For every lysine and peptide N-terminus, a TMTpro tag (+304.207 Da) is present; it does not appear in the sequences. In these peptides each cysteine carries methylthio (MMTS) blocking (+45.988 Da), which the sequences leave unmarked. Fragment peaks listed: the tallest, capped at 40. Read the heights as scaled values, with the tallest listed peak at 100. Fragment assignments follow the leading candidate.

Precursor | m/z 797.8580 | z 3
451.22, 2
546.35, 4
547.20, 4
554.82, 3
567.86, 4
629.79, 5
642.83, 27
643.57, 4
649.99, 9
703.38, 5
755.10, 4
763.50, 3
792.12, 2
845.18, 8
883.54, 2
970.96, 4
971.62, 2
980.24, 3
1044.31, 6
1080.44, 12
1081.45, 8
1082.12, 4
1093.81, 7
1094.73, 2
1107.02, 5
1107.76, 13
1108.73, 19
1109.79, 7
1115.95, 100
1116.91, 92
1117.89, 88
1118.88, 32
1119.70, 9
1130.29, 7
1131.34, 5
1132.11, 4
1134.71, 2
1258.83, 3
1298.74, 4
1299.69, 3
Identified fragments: y1 at 451.22, y2 at 883.54, y4 at 1093.81, y5^2+ at 763.50, y6^2+ at 845.18, b3 at 703.38, b5 at 1298.74, b5^2+ at 649.99, a2 at 546.35, y4 M+1 at 1094.73, b5 M+1 at 1299.69
ID: RLEYKPIKK
Estimated confidence: 90%
Modifications: only the fixed ones
Elemental formula: C87[13C]28H195N19[15N]8O25
Theoretical neutral mass: 2390.5520 Da
Precursor error: +0.1 ppm
Cleavages seen: 5 of 8
Organism: Homo sapiens
Neutral mass: 2390.552 Da

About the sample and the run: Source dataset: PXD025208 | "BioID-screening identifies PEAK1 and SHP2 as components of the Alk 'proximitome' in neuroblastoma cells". Sampled organism(s): Homo sapiens. Experimental condition: strain: neuroblastoma cell line expressing inducible ALK-BirA*; material: cells; extract: streptavidin pull-down of biotinylated proteins. Digestion: trypsin. Spectra were recorded on Orbitrap Fusion Lumos using CID fragmentation. Fragments were measured at unit resolution, so match them within 0.5 m/z.